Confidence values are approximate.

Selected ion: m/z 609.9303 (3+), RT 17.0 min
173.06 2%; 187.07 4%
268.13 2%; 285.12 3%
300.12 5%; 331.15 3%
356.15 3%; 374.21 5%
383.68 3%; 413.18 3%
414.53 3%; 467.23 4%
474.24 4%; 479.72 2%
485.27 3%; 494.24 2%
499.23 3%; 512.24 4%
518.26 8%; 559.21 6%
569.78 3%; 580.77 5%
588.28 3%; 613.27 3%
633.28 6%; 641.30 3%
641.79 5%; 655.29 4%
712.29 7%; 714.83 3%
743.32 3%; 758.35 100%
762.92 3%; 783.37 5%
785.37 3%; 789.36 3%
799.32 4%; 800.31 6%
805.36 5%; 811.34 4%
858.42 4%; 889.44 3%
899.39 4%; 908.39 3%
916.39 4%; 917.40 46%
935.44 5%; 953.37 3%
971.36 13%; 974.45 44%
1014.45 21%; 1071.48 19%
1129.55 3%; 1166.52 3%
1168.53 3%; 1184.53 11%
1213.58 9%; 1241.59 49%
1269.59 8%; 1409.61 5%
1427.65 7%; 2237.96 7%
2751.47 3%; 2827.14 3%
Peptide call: DGSP[Oxidation]GEP[Oxidation]GANGVP[Oxidation]GNP[Oxidation]GER 35%
Assigned peaks: y4+ = 474.24, y5+ = 588.28, y7+ = 758.35, y13+ = 1269.59, b2+ = 173.06, b6+ = 559.21, b9+ = 800.31, b11+ = 971.36, y12-H2O++ = 569.78, b11-H2O+ = 953.37, P[Oxidation]GN internal = 285.12, P[Oxidation]GANG internal = 413.18

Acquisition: Organism: Rattus norvegicus. Proteolysis was carried out with trypsin. Instrument | impact II.